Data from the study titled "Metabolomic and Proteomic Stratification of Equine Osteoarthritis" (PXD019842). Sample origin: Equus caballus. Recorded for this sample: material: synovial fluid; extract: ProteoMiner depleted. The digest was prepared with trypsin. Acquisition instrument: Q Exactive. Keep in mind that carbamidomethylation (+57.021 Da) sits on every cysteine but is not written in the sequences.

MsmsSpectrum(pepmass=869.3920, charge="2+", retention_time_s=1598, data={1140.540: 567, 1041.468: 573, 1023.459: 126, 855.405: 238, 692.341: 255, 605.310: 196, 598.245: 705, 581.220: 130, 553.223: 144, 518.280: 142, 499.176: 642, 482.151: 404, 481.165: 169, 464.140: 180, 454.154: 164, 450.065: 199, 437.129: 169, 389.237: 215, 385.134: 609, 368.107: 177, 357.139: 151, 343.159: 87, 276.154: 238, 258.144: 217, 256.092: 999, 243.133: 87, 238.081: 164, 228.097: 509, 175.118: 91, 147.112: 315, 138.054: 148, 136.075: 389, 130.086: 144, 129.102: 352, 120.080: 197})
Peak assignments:
147.112: y1 +K
276.154: y2 +E
389.237: y3 +L
518.280: y4 +E
605.310: y5 +S
692.341: y6 +S
855.405: y7 +Y
1041.468: y9 +GE
1140.540: y10 +V
256.092: b2 +(+26.02)-DN
385.134: b3 +E
499.176: b4 +N
598.245: b5 +V
129.102: y1-H2O
130.086: y1-NH3
258.144: y2-H2O
1023.459: y9-H2O
238.081: b2-H2O
368.107: b3-NH3
481.165: b4-H2O
482.151: b4-NH3
581.220: b5-NH3
228.097: a2
357.139: a3
243.133: int EL
343.159: int ENV
136.075: Y immonium
Candidate sequences:
#1 (+26.02)-DNENVVGEYSSELEK (60%)
#2 something unlisted (40%)
Measured neutral mass: 1736.769 Da